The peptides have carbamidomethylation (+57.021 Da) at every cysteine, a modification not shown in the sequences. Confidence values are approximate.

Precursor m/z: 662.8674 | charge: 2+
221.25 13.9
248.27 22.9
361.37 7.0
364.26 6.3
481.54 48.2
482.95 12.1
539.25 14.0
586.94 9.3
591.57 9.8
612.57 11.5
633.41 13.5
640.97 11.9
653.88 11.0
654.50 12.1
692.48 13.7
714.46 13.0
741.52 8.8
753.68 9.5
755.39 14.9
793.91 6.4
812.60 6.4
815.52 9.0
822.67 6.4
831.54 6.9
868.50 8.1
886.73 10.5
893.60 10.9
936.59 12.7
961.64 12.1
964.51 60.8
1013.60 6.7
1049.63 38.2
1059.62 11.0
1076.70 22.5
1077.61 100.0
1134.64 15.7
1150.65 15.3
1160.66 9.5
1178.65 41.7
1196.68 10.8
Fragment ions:
221.25 → a2
248.27 → y2
361.37 → y3
364.26 → b3
481.54 → y8^2+
482.95 → b8^2+
612.57 → y10^2+
633.41 → b5
653.88 → precursor-H2O^2+
692.48 → y6
831.54 → y7-NH3
893.60 → b7
936.59 → a8
961.64 → y8
964.51 → b8
1049.63 → a9
1059.62 → b9-H2O or y9-NH3
1076.70 → y9
1077.61 → b9
1150.65 → a10
1160.66 → b10-H2O
1178.65 → b10
Best candidate: TFDLRPYALTK
Est. probability: 99%
Molecular formula: C62H97N15O17
Matched intensity: 73%
Bonds covered: 8 of 10
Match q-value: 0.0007
Neutral mass: 1323.720 Da
Order taken from the database: L4-R5, P6-Y7

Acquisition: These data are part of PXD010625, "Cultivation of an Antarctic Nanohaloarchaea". Sample details: run type: fraction series; organism: Candidatus Nanohaloarchaeum antarcticus with Halorubrum lacusprofundi (enrichment co-culture); material: cells (whole cell protein extract); extract: SDS-PAGE gel slice, in-gel trypsin digest; fraction: gel slice below 52 kDa. The enzyme used for digestion was trypsin. The mass spectrometer used for acquisition was Orbitrap Fusion Lumos. Fragment m/z values are accurate only to about 0.5.